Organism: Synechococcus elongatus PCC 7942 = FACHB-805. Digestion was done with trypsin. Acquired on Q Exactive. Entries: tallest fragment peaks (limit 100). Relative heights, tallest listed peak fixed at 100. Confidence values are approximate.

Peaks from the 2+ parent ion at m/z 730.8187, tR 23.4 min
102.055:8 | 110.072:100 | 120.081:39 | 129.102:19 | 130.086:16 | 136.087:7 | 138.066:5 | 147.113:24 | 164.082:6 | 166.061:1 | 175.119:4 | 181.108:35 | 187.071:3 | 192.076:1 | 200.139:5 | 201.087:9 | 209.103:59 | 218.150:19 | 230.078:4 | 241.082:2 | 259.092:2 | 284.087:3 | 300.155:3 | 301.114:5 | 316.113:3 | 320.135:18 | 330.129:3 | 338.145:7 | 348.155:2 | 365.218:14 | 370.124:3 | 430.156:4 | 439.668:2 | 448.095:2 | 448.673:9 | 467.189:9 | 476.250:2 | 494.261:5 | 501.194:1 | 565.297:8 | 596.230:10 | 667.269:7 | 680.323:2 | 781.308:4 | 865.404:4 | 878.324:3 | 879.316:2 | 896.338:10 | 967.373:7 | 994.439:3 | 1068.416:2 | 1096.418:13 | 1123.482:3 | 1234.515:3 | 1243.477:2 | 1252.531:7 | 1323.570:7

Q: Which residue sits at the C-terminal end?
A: Lysine, K.

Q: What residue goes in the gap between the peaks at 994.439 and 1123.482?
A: Spacing 129.043 -> glutamate (E), residue mass 129.043.

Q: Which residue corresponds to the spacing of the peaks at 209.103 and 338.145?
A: The separation is 129.042, consistent with glutamate (E) at residue mass 129.043.

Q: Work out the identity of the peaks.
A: 147.113 = y1 +K, 218.150 = y2 +A, 365.218 = y3 +F, 494.261 = y4 +E, 565.297 = y5 +A, 680.323 = y6 +D, 865.404 = y8 +AN, 994.439 = y9 +E, 1123.482 = y10 +E, 1252.531 = y11 +E, 1323.570 = y12 +A, 209.103 = b2 +HA, 338.145 = b3 +E, 467.189 = b4 +E, 596.230 = b5 +E, 667.269 = b6 +A, 781.308 = b7 +N, 896.338 = b8 +D, 448.673 = b8++, 967.373 = b9 +A, 1096.418 = b10 +E, 1243.477 = b11 +F, 129.102 = y1-H2O, 130.086 = y1-NH3, 200.139 = y2-H2O, 476.250 = y4-H2O, 1234.515 = y11-H2O, 320.135 = b3-H2O, 878.324 = b8-H2O, 879.316 = b8-NH3, 439.668 = b8-H2O++, 181.108 = a2, 1068.416 = a10, 187.071 = DA internal, 201.087 = AE internal, 230.078 = ND internal, 241.082 = EE-H2O internal, 259.092 = EE internal, 301.114 = AND internal, 316.113 = DAE internal, 330.129 = AEE internal, 348.155 = AEF internal, 430.156 = EAND internal, 102.055 = E immonium, 110.072 = H immonium, 120.081 = F immonium

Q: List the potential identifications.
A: HAEEEANDAEFAK (confidence 0.99)

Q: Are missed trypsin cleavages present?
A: The peptide contains none.